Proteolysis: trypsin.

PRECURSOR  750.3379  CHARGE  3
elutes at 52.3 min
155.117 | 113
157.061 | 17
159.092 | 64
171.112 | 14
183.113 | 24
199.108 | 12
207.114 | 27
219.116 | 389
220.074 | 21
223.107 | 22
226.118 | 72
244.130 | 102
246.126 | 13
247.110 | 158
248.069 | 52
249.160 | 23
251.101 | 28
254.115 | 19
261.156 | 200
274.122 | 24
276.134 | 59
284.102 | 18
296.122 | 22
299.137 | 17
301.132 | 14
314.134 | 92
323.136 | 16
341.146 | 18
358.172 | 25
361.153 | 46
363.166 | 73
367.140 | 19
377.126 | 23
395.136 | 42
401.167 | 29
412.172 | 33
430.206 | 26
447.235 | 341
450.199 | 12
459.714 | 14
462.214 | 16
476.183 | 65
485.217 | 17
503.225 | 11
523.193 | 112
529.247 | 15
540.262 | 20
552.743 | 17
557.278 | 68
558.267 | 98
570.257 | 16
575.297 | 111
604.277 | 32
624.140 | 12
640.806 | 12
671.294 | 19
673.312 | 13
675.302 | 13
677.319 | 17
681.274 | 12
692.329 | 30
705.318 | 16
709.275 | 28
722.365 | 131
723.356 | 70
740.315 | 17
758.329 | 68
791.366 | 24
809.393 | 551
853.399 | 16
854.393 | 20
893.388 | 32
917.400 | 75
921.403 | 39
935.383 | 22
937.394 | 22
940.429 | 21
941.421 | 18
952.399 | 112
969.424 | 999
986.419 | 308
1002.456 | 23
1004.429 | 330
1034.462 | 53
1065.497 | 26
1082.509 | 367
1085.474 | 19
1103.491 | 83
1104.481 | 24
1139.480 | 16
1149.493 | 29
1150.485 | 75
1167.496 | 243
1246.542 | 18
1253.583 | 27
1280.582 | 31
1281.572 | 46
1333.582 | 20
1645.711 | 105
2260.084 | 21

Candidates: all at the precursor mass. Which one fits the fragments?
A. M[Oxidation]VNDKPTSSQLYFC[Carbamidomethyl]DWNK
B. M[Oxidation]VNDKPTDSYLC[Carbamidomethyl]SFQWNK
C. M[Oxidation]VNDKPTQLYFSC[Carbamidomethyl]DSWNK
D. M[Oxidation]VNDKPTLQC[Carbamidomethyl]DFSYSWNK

Answer: B (M[Oxidation]VNDKPTDSYLC[Carbamidomethyl]SFQWNK). Match counts for b and y ions: 9 for A, 17 for B, 8 for C and 7 for D.

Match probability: 99%
Interpreted peaks: 159.092: immonium W | 171.112: int. PT-CO | 183.113: b2-CH4SO | 199.108: int. PT | 219.116: a2 | 220.074: int. C[Carbamidomethyl]S-CO | 223.107: int. SY-CO | 244.130: y2-NH3 | 246.126: int. LC[Carbamidomethyl]-CO | 247.110: b2 | 248.069: int. C[Carbamidomethyl]S | 251.101: int. SY | 261.156: y2 | 274.122: int. LC[Carbamidomethyl] | 276.134: int. FQ | 296.122: int. PTD-H2O | 301.132: int. WN | 314.134: int. PTD | 358.172: int. NDK | 361.153: b3 | 363.166: int. SFQ | 377.126: int. C[Carbamidomethyl]SF-H2O | 395.136: int. C[Carbamidomethyl]SF | 401.167: int. PTDS | 430.206: y3-NH3 | 447.235: y3 | 450.199: b8-H2O++ | 462.214: int. FQW | 476.183: b4 | 485.217: y7++ | 523.193: int. C[Carbamidomethyl]SFQ | 557.278: y4-H2O | 558.267: y4-NH3 | 575.297: y4 | 604.277: b5 | 722.365: y5 | 809.393: y6 | 853.399: b8-CH4SO | 893.388: b15-NH3++ | 917.400: b8 | 952.399: y7-NH3 | 969.424: y7 | 986.419: b9-H2O | 1004.429: b9 | 1065.497: y8-NH3 | 1082.509: y8 | 1149.493: b10-H2O | 1150.485: b10-NH3 | 1167.496: b10 | 1280.582: b11 | 1645.711: y13